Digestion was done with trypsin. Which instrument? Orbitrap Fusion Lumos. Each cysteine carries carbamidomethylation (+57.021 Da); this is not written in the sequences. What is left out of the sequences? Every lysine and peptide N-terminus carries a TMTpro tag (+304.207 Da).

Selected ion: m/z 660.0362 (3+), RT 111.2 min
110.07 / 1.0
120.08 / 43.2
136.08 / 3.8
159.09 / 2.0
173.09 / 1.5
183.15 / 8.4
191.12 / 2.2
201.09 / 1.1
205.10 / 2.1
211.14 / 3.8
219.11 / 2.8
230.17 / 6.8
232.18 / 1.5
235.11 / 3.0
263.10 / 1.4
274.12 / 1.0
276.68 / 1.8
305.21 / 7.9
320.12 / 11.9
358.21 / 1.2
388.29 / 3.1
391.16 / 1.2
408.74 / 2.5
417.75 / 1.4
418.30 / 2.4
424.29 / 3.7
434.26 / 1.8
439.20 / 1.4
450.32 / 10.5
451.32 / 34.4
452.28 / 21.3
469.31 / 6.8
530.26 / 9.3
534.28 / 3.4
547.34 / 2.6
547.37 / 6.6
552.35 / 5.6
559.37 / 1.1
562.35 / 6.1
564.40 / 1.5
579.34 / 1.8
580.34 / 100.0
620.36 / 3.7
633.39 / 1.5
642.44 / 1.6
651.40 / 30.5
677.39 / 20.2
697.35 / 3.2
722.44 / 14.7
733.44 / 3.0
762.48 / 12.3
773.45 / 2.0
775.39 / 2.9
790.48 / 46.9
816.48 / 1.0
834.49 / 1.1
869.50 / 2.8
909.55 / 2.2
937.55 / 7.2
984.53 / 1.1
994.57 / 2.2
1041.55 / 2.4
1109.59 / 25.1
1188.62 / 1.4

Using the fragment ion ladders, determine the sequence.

Taking the precursor at m/z 660.0362 with its charge of 3+, we get a neutral mass of 1977.087 Da.

y series, reading in from the C-terminus, initial value water plus a proton (19.018):
y1 451.32: +432.30 = K(+304.21)
y3 651.40: +200.08 = a gap (could be A + E, in either order)
y4 722.44: +71.04 = A
y5 869.50: +147.06 = F
y6 984.53: +115.03 = D
y7 1041.55: +57.02 = G
y8 1188.62: +147.07 = F
Step from the final y ion to the whole peptide (MH+): 789.47 = unidentified residues

Reading the b ions from the N-terminus, with a proton (1.007) as the start:
b1 452.28: +451.27 = F with the terminal +304.21
b2 580.34: +128.06 = Q
b3 677.39: +97.05 = P
b4 790.48: +113.09 = L/I
b5 937.55: +147.07 = F
b6 994.57: +57.02 = G
b7 1109.59: +115.02 = D

What the steps support is FQPLFGDFA[200.08 Da]K; they leave the rest open. Read L as L or I.

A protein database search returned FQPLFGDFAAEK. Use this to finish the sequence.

AE weighs 200.080, for the gap of 200.08.
Whole peptide: calculated 1977.086 Da, measured 1977.087.

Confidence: 99%
Annotated peaks: 120.08 [immonium F], 173.09 [AE-CO internal], 183.15 [PL-CO internal], 191.12 [FA-CO internal], 201.09 [AE internal], 205.10 [FG internal], 211.14 [PL internal], 219.11 [FA internal], 235.11 [DF-CO internal], 263.10 [DF internal], 305.21 [intact tag], 320.12 [FGD internal], 358.21 [PLF internal], 391.16 [GDFA internal], 424.29 [a1], 451.32 [y1], 452.28 [b1], 530.26 [PLFGD internal], 552.35 [a2], 562.35 [y2-H2O], 580.34 [b2], 633.39 [y3-H2O], 651.40 [y3], 677.39 [b3], 722.44 [y4], 762.48 [a4], 773.45 [b4-NH3], 790.48 [b4], 869.50 [y5], 909.55 [a5], 937.55 [b5], 984.53 [y6], 994.57 [b6], 1041.55 [y7], 1109.59 [b7], 1188.62 [y8]